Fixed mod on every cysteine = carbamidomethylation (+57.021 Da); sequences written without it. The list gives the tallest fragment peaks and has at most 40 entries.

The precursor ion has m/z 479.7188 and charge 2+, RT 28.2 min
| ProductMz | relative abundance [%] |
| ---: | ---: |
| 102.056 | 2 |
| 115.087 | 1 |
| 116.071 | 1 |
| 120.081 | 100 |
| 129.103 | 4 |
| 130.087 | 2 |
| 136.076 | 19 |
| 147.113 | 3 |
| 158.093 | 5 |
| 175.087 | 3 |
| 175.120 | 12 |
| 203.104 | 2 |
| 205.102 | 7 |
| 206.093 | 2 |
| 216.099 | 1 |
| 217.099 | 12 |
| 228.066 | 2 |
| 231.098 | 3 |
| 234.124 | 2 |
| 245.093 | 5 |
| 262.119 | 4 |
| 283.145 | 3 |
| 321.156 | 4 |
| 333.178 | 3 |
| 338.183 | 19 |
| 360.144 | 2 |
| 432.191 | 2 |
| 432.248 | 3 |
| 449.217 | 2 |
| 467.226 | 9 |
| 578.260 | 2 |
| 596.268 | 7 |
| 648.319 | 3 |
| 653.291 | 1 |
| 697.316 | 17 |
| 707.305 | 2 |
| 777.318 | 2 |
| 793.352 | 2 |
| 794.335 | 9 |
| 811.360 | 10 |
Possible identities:
1. FNTEEYR	secure, 99%
Mods: none | Bond coverage: 6 of 6 | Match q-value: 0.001 | Observed mass: 957.423 Da
Explained peaks: y1+ (175.120), y2+ (338.183), y3+ (467.226), y4+ (596.268), y5+ (697.316), y6+ (811.360), b2+ (262.119), y1-NH3+ (158.093), y2-NH3+ (321.156), y3-H2O+ (449.217), y4-H2O+ (578.260), y6-H2O+ (793.352), y6-NH3+ (794.335), b2-NH3+ (245.093), a2+ (234.124), internal TE-CO (203.104), internal NT (216.099), internal TE (231.098), internal TEE (360.144), imm(E) (102.056), imm(F) (120.081), imm(Y) (136.076)

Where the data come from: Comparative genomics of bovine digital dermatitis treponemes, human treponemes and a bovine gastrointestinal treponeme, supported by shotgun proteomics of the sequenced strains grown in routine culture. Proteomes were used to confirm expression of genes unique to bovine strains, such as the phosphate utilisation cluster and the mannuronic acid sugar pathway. Experimental condition: organism: Treponema sp. T19; material: cell pellet. Digest: trypsin. Which instrument? Q Exactive.